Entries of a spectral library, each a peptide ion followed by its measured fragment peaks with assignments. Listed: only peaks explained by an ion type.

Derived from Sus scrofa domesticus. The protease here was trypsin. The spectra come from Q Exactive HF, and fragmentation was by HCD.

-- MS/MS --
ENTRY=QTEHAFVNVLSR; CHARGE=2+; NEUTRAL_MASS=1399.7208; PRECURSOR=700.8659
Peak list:
110.07:87 = immonium H
175.12:49 = y_1
212.10:26 = b_2-H2O
479.19:30 = b_4-NH3
485.21:15 = internal-EHAF
550.22:17 = b_5-NH3
687.41:31 = y_6
691.86:52 = precursor-H2O++
834.48:72 = y_7
905.52:100 = y_8
1042.58:36 = y_9
1171.64:19 = y_10
Chance of being right: 0.99

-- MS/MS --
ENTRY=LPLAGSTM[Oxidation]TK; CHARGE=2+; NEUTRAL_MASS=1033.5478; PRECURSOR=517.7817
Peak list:
129.10:100 = y_1-H2O
130.09:38 = y_1-NH3
147.11:75 = y_1
183.15:93 = a_2
211.14:47 = b_2
230.15:21 = y_2-H2O
248.16:47 = y_2
282.18:19 = internal-PLA
461.24:21 = y_9++
640.29:34 = y_6
647.33:46 = y_7-CH4SO
711.33:65 = y_7
760.42:19 = y_8-CH4SO
824.42:44 = y_8
Chance of being right: 0.99